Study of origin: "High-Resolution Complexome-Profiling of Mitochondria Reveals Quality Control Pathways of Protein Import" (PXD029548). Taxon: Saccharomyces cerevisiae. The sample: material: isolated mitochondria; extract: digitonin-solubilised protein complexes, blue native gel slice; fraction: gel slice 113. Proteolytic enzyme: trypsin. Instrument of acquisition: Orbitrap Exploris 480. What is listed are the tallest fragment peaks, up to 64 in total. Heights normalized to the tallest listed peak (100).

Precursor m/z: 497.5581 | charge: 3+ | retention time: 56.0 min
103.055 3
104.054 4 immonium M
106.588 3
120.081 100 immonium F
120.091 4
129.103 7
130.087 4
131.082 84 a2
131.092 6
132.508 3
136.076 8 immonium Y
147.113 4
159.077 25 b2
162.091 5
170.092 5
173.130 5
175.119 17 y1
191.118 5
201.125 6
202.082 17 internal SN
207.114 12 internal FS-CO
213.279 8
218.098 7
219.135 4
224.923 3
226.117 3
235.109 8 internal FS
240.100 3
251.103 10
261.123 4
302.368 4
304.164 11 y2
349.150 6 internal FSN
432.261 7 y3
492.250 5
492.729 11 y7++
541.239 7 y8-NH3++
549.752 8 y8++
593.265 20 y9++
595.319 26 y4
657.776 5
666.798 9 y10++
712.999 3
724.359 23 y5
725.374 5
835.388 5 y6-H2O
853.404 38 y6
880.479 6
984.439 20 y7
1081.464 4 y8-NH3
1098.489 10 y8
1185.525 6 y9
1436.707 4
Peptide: SAFSNMEEYKER
Reliability: confident
Modified residues: none; Molecular formula: C63H95N17O23S; Mass error: +1.2 ppm; Share of listed intensity explained: 78%; Cleavages seen: 10 of 11; From protein: Aspartate--tRNA ligase, mitochondrial (MSD1, P15179); Position in protein: 369-380; Stretches of unproven order: S1-A2